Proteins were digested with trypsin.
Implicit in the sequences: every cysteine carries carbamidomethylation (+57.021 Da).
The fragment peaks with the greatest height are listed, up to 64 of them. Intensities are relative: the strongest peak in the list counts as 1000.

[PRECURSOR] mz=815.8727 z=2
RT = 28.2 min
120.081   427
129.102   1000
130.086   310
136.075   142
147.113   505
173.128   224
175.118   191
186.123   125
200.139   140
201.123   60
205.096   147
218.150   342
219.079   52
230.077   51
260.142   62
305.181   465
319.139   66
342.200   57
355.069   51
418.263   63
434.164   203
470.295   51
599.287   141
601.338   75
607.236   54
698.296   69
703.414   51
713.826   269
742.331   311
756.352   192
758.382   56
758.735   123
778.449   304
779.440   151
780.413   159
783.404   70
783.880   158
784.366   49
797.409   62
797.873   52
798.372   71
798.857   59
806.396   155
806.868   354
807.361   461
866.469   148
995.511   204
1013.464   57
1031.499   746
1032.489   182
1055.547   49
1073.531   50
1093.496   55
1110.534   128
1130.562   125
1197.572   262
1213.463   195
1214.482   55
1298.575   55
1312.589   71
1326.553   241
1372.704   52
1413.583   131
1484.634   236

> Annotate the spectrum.
imm(F)	120.081
y1-H2O	129.102
y1-NH3	130.086
imm(Y)	136.075
y1	147.113
y2-H2O	200.139
y2-NH3	201.123
b2	205.096
y2	218.150
internal-ND	230.077
y3	305.181
b3	319.139
y4	418.263
b4	434.164
y10^2+	599.287
b10^2+	607.236
b12-H2O^2+	698.296
y6	703.414
y12^2+	713.826
y13^2+	742.331
prec-H2O^2+	806.868
prec-NH3^2+	807.361
y7	866.469
y8	995.511
y9-NH3	1093.496
y9	1110.534
y10	1197.572
b10	1213.463
y11	1312.589
b11	1326.553
b12	1413.583
b13	1484.634

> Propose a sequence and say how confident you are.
{"FGNDSDEYREISAK": 0.99}

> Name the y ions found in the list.
y1, y2, y3, y4, y6, y7, y8, y9, y10, y11, y12 and y13.